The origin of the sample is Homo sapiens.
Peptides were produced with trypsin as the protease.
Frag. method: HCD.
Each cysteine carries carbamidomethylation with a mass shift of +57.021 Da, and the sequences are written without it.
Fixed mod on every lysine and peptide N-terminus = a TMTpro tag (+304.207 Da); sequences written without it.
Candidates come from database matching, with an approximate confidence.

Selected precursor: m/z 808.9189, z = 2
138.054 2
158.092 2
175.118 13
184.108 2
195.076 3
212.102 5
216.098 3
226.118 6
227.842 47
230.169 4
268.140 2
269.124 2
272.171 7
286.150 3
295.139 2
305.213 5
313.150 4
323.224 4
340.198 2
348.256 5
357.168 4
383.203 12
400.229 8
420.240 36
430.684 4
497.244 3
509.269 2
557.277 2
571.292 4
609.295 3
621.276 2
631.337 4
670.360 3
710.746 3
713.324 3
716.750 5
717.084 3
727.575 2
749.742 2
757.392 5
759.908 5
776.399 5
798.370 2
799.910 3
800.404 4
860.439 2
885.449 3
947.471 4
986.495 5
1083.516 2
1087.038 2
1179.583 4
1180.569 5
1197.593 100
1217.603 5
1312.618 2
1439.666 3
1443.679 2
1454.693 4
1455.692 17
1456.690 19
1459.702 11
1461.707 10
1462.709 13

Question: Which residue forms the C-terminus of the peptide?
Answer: Residue: arginine (R).

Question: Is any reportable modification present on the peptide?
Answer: No, there is none to report.

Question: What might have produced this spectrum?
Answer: DPNTQSVGNPQR
P(correct): 99%

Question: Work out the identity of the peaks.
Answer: 175.118 y1, 400.229 y3, 571.292 y5, 670.360 y6, 757.392 y7, 885.449 y8, 986.495 y9, 1197.593 y11, 420.240 b1, 631.337 b3, 860.439 b5, 947.471 b6, 1217.603 b9, 158.092 y1-NH3, 286.150 y2-NH3, 383.203 y3-NH3, 497.244 y4-NH3, 1083.516 y10-NH3, 1179.583 y11-H2O, 1180.569 y11-NH3, 799.910 p-H2O++, 800.404 p-NH3++, 184.108 internal PN-CO, 212.102 internal PN, 216.098 internal NT, 226.118 internal PQ, 269.124 internal GNP, 295.139 internal PNT-H2O, 313.150 internal PNT, 305.213 tag ion

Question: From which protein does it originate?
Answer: GTPase Era, mitochondrial (ERAL1, O75616), residues 285 to 296.

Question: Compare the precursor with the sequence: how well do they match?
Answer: Theoretical m/z 808.9192; mass error -0.4 ppm.

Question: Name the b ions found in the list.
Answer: b1, b3, b5, b6 and b9.